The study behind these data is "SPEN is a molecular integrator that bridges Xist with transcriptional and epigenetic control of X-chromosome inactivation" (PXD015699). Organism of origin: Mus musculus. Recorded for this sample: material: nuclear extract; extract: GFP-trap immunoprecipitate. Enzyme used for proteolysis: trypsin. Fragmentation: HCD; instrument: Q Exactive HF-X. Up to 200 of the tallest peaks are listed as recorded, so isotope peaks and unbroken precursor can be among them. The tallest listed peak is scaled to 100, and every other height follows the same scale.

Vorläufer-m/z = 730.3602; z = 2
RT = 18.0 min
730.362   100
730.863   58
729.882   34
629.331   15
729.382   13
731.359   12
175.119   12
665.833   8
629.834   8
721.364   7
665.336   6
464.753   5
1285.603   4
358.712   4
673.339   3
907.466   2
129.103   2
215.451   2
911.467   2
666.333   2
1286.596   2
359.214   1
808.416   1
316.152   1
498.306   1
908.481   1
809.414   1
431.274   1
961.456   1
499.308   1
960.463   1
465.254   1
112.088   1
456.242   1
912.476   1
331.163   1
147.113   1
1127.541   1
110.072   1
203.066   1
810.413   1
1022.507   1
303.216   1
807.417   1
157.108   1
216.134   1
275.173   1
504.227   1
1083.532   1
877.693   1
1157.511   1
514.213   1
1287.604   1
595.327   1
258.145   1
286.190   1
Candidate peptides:
1) SDISEPDREQKR - 0.99
Mods: none
Chemical formula: C58H98N20O24
Theoretical neutral mass: 1458.7063 Da
Intensity explained: 72%
Precursor neutral mass: 1458.706 Da
Identified fragments: 175.119 y1 | 303.216 y2 | 431.274 y3 | 464.753 y7 2+ | 629.331 y10 2+ | 203.066 b2 | 316.152 b3 | 1157.511 b10 | 1285.603 b11 | 157.108 y1-H2O | 286.190 y2-NH3 | 911.467 y7-NH3 | 456.242 y7-NH3 2+ | 1127.541 y9-NH3 | 514.213 b5-H2O | 721.364 precursor-H2O 2+ | 730.362 precursor 2+ | 112.088 imm(R-NH3) | 465.254 y7 2+ isotope | 629.834 y10 2+ isotope | 730.863 precursor 2+ isotope | 731.359 precursor 2+ 2nd isotope | 912.476 y7-NH3 isotope | 1286.596 b11 isotope | 1287.604 b11 2nd isotope